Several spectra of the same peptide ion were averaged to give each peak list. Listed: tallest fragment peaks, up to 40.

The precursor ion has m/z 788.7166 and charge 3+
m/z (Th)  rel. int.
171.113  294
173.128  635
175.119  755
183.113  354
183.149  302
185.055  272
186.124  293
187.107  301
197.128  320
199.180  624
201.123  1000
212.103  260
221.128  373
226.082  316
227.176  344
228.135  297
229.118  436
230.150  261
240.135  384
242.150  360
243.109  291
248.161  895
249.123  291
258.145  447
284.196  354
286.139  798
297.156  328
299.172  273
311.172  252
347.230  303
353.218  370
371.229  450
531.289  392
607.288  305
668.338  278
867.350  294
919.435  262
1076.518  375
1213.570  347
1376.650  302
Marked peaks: 201.123 a2+; 248.161 y2+; 286.139 b3+; 258.145 a3+; 229.118 b2+; 1076.518 y9+; 1213.570 y10+; 607.288 y10++; 347.230 y3+; 1376.650 y11+; 299.172 internal GLQ; 919.435 y15++; 230.150 y2-H2O+
Leading candidate: LN[Deamidated]GLQNVTFYHENLEEDVTK
Assignment confidence: fairly confident
Molecular formula: C104H158N26O37
Theoretical neutral mass: 2363.1281 Da
Cleavages seen: 8 of 19
Stretches of unproven order: L1-N2, L4-Q5, N6-F9, E12-D17, T19-K20

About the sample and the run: Sample origin: Escherichia coli. Method used for fragmentation: HCD.